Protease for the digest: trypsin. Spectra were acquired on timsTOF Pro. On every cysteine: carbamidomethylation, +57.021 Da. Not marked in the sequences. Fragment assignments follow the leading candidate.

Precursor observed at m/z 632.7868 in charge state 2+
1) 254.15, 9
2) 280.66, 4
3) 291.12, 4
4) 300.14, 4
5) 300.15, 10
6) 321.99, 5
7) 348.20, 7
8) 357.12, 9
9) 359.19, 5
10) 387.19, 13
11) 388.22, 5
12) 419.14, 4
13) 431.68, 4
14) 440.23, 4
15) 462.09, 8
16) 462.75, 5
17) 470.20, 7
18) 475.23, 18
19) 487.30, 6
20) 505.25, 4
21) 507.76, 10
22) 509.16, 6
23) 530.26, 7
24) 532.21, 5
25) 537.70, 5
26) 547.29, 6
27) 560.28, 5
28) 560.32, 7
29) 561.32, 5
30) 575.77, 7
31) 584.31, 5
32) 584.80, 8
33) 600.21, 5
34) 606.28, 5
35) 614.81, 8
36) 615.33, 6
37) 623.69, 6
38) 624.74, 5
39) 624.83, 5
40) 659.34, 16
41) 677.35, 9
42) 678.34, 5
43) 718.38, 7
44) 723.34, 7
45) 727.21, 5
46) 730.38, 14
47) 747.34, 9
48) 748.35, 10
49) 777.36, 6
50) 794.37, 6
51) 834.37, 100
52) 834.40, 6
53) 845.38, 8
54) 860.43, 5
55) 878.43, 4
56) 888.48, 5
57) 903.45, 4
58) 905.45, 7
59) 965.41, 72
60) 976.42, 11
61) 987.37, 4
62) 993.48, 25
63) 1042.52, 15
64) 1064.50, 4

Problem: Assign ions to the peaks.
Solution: 387.19 (y3+), 747.34 (y6+), 834.37 (y7+), 965.41 (y8+), 1064.50 (y9+), 300.15 (b3+)

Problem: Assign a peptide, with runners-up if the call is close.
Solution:
  EAVMSISCPDR (very high, 98%)

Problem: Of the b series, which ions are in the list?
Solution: b3.

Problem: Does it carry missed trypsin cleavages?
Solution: None present.